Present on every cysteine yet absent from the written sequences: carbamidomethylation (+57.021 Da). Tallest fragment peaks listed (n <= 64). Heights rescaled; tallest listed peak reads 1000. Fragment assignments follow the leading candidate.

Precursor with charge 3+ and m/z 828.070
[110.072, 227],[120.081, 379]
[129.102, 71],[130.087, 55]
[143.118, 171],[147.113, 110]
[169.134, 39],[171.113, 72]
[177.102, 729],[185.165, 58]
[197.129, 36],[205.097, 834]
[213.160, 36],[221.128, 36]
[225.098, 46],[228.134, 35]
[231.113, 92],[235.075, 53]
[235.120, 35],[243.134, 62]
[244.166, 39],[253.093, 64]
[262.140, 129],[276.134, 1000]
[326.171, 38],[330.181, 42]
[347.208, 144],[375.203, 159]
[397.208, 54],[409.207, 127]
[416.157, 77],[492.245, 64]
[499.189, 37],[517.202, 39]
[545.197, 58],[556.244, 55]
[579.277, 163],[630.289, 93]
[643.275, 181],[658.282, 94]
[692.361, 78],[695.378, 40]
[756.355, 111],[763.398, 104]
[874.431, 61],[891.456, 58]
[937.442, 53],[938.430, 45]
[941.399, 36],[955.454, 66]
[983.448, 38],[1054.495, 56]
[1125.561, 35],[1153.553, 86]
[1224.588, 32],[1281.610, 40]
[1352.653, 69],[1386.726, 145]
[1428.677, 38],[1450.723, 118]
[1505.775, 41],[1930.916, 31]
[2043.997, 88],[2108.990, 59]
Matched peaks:
- imm. H, 110.072
- imm. F, 120.081
- y1-H2O, 129.102
- y1-NH3, 130.087
- int AV-CO, 143.118
- y1, 147.113
- int PV-CO, 169.134
- int AV, 171.113
- a2, 177.102
- int VI-CO, 185.165
- int PV, 197.129
- b2, 205.097
- int VI, 213.160
- int DH-CO, 225.098
- int VQ, 228.134
- int SM(ox), 235.075
- int HP, 235.120
- int IE, 243.134
- int DH, 253.093
- y2, 262.140
- b3, 276.134
- int PVE, 326.171
- a4, 347.208
- b4, 375.203
- int PVEA, 397.208
- y3, 409.207
- int YDH, 416.157
- y4-CH4SO, 492.245
- int EYDH, 545.197
- y4, 556.244
- y5-CH4SO, 579.277
- y5, 643.275
- y6-CH4SO, 692.361
- y6, 756.355
- y7-CH4SO, 763.398
- y8-CH4SO, 891.456
- y8-H2O, 937.442
- y8-NH3, 938.430
- y8, 955.454
- y18^2, 1054.495
- y10, 1125.561
- y13-CH4SO, 1386.726
- b13, 1428.677
- y13, 1450.723
- y17-CH4SO, 1930.916
- y18-CH4SO, 2043.997
Assignment: GFAVIEYDHPVEAVQAISM(ox)FDK (prob. 99%)
Formula: C113H168N26O35S
Intensity explained: 87%
Precursor neutral mass: 2481.188 Da

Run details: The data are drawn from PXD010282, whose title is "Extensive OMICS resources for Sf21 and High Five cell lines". Species listed for the study: Spodoptera frugiperda and Trichoplusia ni. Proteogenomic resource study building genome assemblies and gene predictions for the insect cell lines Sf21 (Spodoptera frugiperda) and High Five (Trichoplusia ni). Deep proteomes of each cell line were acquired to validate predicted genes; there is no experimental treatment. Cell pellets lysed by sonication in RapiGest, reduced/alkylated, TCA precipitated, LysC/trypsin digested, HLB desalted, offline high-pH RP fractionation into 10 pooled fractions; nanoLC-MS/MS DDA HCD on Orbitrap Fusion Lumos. Sample details: strain: Sf21; material: cells; extract: tryptic peptides, high pH reversed-phase prefractionated; method: MaxQuant Andromeda peak list, HCD FTMS. Protease: trypsin. Note that fragments of known charge are reported as if singly charged.